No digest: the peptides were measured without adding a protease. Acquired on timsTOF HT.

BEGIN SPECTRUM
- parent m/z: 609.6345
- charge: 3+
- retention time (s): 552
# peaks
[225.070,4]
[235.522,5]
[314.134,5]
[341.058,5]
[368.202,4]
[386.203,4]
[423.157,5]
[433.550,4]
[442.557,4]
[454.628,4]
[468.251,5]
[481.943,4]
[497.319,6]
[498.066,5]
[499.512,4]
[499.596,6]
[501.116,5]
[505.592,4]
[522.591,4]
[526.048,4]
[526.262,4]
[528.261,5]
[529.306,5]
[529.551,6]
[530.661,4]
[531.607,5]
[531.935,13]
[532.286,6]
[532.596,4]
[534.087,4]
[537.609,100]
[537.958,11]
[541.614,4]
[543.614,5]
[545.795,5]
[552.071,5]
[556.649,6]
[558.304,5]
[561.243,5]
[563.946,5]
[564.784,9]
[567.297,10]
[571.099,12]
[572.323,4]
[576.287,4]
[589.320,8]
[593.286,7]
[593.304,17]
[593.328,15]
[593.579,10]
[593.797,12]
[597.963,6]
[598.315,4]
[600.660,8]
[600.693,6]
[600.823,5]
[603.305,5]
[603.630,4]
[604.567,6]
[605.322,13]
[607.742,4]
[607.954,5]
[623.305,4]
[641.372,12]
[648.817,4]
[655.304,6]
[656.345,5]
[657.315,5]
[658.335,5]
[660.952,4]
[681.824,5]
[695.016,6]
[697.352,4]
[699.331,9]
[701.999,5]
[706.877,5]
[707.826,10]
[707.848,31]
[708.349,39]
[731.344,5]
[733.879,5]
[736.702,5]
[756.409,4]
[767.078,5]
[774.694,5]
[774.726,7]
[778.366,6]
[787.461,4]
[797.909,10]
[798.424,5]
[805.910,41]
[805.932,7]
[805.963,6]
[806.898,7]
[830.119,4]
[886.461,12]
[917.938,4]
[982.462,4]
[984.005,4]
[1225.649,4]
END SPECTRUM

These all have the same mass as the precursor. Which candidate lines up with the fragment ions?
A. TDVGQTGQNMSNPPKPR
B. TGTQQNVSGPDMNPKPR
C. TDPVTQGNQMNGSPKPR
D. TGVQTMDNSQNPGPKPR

C (TDPVTQGNQMNGSPKPR).

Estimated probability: 99%
Fragment ions:
- 314.134: b3
- 497.319: y4
- 537.609: y15^3
- 564.784: y10^2
- 593.286: y11^2
- 603.630: precursor-H2O^3
- 641.372: y6
- 648.817: y12-NH3^2
- 657.315: y12^2
- 699.331: b7
- 707.848: y13^2
- 708.349: y13^2 13C
- 778.366: b15^2
- 805.910: y15^2
- 886.461: y8